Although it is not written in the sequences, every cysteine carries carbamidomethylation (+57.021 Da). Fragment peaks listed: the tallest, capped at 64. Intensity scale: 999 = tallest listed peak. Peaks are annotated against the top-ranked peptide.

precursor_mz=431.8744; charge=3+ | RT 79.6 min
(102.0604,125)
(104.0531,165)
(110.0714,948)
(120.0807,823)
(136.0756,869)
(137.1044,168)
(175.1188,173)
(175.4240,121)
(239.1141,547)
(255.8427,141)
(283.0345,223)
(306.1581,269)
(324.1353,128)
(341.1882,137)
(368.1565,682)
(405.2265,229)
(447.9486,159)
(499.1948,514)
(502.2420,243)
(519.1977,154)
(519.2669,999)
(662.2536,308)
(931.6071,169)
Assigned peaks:
175.1188	y1
306.1581	y2
405.2265	y3
519.2669	y4
239.1141	b2
368.1565	b3
499.1948	b4
662.2536	b5
502.2420	y4-NH3
104.0531	imm M
110.0714	imm H
136.0756	imm Y
Ranked matches:
#1 THEMYLNVMR: near certain, 99%
Formula: C55H88N16O16S2
Calculated monoisotopic mass: 1292.6006 Da
Mass error: +0.6 ppm
Share of listed intensity explained: 72%
Bonds covered: 8 of 9
From protein: Phosphatidylinositol 3-kinase catalytic subunit type 3 (PIK3C3, Q8NEB9)
Location: 513-522

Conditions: Sample: Homo sapiens. The study asks how similar mesenchymal stem cells derived from human embryonic stem cells are to bone marrow-derived mesenchymal stem cells, using the parental embryonic stem cells as reference, by RNA-seq and SILAC proteomics. For proteomics, the three cell types were SILAC-labelled (light, medium, heavy) and mixed 1:1:1. Each mix was split into cytosolic, nuclear and chromatin-bound fractions in three replicates, and each was analysed in 12 peptide fractions. Sample details: material: cultured cells; method: SILAC triplex (light, medium, heavy), Q Exactive HCD DDA; mixed cell types: embryonic stem cells, embryonic stem cell-derived MSC, bone marrow-derived MSC; extract: cytosolic protein fraction; fraction: 7. Proteolysis: trypsin. Precursors were fragmented using HCD.